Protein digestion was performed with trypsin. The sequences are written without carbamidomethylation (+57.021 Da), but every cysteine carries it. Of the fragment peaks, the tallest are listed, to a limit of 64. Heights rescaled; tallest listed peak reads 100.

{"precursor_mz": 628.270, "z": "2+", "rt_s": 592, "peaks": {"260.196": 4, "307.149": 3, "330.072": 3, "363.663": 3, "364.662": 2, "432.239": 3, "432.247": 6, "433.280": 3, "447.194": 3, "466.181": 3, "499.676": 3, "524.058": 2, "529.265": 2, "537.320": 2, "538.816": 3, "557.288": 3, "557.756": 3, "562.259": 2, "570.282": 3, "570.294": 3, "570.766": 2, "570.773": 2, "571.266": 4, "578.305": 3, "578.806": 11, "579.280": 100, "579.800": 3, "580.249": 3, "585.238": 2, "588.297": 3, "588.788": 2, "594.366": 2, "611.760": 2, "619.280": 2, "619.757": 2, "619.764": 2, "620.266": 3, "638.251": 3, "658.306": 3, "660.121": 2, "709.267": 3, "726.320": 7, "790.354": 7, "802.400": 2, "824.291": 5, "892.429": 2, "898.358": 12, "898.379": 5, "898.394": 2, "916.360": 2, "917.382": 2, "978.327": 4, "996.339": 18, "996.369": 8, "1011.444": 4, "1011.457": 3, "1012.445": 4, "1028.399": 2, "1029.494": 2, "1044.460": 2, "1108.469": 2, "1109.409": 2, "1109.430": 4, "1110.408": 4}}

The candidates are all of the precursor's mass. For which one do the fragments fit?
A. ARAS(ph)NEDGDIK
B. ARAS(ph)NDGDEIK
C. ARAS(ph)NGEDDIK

(A)

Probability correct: 99%
Ion assignments: 260.20: y2 | 432.25: y4 | 790.35: y7 | 1028.40: y9 | 466.18: b4 | 709.27: b6 | 824.29: b7 | 996.34: b9 | 1109.43: b10 | 529.27: y5-H2O | 658.31: y6-H2O | 726.32: b7-H3PO4 | 363.66: b7-H3PO4(2+) | 898.36: b9-H3PO4 | 978.33: b9-H2O | 1011.44: b10-H3PO4 | 579.28: prec-H3PO4(2+) | 619.76: prec-NH3(2+) | 1012.45: b10-H3PO4 M+1